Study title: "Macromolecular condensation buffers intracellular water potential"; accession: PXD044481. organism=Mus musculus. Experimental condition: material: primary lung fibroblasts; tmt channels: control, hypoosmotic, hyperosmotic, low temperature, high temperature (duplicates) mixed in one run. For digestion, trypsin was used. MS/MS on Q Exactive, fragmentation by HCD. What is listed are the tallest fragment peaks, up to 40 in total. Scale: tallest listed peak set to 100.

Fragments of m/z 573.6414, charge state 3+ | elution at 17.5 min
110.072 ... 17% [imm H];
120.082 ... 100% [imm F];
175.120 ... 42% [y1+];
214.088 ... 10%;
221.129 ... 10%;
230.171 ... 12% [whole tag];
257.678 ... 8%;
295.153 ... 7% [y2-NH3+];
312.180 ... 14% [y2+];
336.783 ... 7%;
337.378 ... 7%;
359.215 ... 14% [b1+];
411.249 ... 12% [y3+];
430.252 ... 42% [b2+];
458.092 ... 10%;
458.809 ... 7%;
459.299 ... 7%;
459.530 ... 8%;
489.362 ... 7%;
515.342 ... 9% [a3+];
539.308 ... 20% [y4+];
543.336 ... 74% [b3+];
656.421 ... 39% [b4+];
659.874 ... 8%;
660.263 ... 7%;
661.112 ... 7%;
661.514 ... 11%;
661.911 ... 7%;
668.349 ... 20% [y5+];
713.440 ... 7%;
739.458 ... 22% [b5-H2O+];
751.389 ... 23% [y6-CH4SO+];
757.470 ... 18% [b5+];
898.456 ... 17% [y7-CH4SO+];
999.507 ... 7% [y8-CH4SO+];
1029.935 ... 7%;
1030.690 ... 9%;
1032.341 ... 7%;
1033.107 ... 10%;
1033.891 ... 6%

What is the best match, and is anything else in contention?
[+229.1629]-EALLTFM[+15.9949]EQVHR
Estimated confidence: 0.99